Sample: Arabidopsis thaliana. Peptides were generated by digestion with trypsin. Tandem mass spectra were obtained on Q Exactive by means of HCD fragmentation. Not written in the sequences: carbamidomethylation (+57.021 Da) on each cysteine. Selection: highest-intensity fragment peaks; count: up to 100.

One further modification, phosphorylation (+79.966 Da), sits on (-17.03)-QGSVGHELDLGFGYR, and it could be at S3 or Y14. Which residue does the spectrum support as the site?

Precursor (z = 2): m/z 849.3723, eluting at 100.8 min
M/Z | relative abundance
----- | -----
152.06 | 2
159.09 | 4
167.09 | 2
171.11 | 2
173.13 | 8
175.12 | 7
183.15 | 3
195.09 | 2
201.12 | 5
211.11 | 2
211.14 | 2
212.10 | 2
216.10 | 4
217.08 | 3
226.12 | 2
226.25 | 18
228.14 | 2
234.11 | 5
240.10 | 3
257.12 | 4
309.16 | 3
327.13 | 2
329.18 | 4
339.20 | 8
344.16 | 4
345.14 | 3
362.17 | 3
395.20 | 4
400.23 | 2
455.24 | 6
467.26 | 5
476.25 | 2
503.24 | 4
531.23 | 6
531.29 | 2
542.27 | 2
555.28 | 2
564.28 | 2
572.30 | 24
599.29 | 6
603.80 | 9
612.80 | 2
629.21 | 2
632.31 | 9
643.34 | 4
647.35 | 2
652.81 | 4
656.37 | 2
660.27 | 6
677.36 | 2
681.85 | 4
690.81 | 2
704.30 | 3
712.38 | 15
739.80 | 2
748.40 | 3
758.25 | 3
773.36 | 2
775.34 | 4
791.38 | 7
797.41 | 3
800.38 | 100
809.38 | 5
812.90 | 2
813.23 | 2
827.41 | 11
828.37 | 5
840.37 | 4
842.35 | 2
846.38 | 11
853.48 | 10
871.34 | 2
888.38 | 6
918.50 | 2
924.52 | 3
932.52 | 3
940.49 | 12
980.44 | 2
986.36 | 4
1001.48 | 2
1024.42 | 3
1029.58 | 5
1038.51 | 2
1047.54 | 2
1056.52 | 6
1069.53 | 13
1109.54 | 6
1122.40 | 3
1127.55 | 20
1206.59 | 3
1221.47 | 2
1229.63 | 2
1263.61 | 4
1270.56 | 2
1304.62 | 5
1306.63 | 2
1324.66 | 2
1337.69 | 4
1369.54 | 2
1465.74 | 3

Placement on S3 fits y6 at 712.38, y8 at 940.49 and y9 at 1069.53; placement on Y14 does not. The location is S3: (-17.03)-QGS(+79.97)VGHELDLGFGYR.

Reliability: 99%
Assignments: 175.12 y1, 395.20 y3, 542.27 y4, 599.29 y5, 712.38 y6, 827.41 y7, 940.49 y8, 1069.53 y9, 1206.59 y10, 603.80 y10++, 1263.61 y11, 632.31 y11++, 681.85 y12++, 629.21 b6, 758.25 b7, 871.34 b8, 986.36 b9, 531.23 b6-H3PO4, 660.27 b7-H3PO4, 773.36 b8-H3PO4, 888.38 b9-H3PO4, 1001.48 b10-H3PO4, 800.38 parent-H3PO4++, 840.37 parent-H2O++, 167.09 internal GH-CO, 171.11 internal LG, 195.09 internal GH